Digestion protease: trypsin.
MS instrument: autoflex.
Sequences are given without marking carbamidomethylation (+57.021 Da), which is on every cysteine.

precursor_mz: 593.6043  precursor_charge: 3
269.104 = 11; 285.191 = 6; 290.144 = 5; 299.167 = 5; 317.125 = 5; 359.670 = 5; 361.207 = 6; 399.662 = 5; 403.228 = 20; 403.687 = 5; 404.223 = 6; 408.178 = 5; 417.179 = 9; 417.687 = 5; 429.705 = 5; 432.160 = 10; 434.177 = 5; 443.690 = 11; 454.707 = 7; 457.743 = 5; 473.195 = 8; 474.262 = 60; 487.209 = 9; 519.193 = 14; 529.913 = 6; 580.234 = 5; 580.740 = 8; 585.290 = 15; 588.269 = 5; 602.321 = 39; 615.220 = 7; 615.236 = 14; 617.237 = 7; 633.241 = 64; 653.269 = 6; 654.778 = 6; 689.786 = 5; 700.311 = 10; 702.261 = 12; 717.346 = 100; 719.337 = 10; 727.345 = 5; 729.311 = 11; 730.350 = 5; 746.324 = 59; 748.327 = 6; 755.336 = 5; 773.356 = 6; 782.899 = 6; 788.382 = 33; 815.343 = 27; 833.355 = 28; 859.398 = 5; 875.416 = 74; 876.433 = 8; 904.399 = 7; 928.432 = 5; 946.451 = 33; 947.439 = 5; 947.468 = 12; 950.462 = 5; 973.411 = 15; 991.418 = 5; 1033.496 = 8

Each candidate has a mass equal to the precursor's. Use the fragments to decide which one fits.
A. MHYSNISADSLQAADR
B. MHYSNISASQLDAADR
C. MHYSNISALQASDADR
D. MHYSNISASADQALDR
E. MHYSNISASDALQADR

D, that is, MHYSNISASADQALDR. In terms of matched b and y ions, the counts are 12 for A, 14 for B, 12 for C, 19 for D and 15 for E.

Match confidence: 99%
Fragment matches:
269.10  b(2)
290.14  y(2)
317.13  b(5)++
403.23  y(3)
408.18  b(7)-H2O++
417.18  b(7)++
429.71  y(8)-NH3++
432.16  b(3)
443.69  b(8)-H2O++
474.26  y(4)
487.21  b(9)-H2O++
519.19  b(4)
580.23  b(11)-H2O++
580.74  b(11)-NH3++
585.29  y(5)-NH3
602.32  y(5)
615.24  b(5)-H2O
633.24  b(5)
653.27  b(12)++
700.31  y(6)-NH3
717.35  y(6)
729.31  b(6)-NH3
746.32  b(6)
788.38  y(7)
815.34  b(7)-H2O
833.36  b(7)
875.42  y(8)
904.40  b(8)
928.43  y(9)-H2O
946.45  y(9)
973.41  b(9)-H2O
991.42  b(9)
1033.50  y(10)